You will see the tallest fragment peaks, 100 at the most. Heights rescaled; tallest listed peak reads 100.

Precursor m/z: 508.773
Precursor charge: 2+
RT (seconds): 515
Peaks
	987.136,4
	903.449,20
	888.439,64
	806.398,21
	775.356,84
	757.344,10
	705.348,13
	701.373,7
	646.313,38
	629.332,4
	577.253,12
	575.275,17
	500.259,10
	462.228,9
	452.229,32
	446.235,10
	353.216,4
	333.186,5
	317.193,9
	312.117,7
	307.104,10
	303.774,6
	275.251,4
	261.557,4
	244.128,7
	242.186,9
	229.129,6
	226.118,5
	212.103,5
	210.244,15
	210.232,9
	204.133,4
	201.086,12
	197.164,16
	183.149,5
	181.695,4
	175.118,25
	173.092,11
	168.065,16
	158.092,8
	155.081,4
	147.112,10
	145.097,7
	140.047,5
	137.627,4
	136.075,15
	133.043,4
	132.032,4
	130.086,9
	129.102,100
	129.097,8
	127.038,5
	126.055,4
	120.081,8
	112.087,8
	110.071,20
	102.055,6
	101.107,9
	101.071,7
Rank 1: KLEAEEAAR
Probability: 0.99
Not ruled out: none found
Modifications: none
Molecular formula: C42H73N13O16
Theoretical neutral mass: 1015.5298 Da
Bonds covered: 7 of 8
Protein: Sorbin and SH3 domain-containing protein 1 homolog isoform X1 (LOC116305057, A0A6P8IXZ5)
Neutral mass: 1015.531 Da
Peak identities: 775.36 (y7) | 888.44 (y8) | 646.31 (y6) | 175.12 (y1) | 575.28 (y5) | 446.24 (y4) | 500.26 (precursor-NH3^2+) | 757.34 (y7-H2O) | 101.11 (a1) | 317.19 (y3) | 242.19 (b2) | 158.09 (y1-NH3) | 112.09 (imm R-NH3) | 229.13 (y2-NH3) | 102.06 (imm E) | 353.22 (b3-H2O)

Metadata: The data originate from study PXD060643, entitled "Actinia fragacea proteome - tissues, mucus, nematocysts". Biological source: Actinia fragacea. Experimental condition: extract: SDT buffer protein extract, trypsin digest. The protein sample was treated with trypsin for digestion. Acquisition instrument: Q Exactive HF.